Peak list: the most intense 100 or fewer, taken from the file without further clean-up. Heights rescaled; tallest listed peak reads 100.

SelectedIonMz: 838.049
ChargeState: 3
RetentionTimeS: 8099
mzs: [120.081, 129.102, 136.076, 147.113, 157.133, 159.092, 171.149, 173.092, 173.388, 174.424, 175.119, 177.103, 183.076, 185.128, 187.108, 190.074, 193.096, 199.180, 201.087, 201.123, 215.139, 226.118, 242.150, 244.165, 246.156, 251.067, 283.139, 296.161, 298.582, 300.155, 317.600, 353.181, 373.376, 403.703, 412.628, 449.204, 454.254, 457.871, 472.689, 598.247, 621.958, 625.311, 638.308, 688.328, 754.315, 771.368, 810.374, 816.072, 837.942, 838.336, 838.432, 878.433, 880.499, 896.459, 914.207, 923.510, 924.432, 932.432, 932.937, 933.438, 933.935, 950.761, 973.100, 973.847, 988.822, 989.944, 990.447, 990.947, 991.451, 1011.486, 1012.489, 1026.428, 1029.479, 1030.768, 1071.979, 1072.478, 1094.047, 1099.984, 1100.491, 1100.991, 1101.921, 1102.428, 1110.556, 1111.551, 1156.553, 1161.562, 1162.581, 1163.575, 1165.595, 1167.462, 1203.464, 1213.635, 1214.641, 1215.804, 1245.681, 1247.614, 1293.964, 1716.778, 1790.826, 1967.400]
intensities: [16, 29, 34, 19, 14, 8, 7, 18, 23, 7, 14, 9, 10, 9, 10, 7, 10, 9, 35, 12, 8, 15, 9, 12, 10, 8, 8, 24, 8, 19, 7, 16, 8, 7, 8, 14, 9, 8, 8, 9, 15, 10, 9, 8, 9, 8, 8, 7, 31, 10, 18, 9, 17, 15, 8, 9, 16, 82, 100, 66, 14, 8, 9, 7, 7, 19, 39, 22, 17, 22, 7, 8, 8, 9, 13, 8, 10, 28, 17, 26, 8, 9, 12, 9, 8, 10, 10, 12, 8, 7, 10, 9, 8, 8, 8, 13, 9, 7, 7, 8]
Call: EALGYDPEENFHVDEEALAHAR
ID confidence: confident, 99%
Elemental formula: C109H158N30O39
Intensity explained: 51%
Bond coverage: 11 of 21
Neutral mass: 2511.125 Da
Ions assigned: 120.081 Imm-F | 136.076 Imm-Y | 173.092 a2 | 175.119 y1 | 183.076 b2-H2O | 201.087 b2 | 242.150 internal ALG | 246.156 y2 | 296.161 b3-H2O | 353.181 b4-H2O | 449.204 internal LGYD | 454.254 y4 | 754.315 internal PEENFH | 810.374 y14-H2O++ | 896.459 y8 | 932.432 y16++ | 932.937 y16++ iso1 | 933.438 y16++ iso2 | 933.935 y16++ iso3 | 989.944 y17++ | 990.447 y17++ iso1 | 990.947 y17++ iso2 | 991.451 y17++ iso3 | 1011.486 y9 | 1012.489 y9 iso1 | 1099.984 y19++ | 1100.491 y19++ iso1 | 1100.991 y19++ iso2 | 1110.556 y10 | 1111.551 y10 iso1 | 1247.614 y11

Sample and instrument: The sample: organism: human gut microbiota; material: fecal microbes (stool). Digest: trypsin. The peptide ions were fragmented by HCD; the mass spectrometer was Orbitrap Fusion.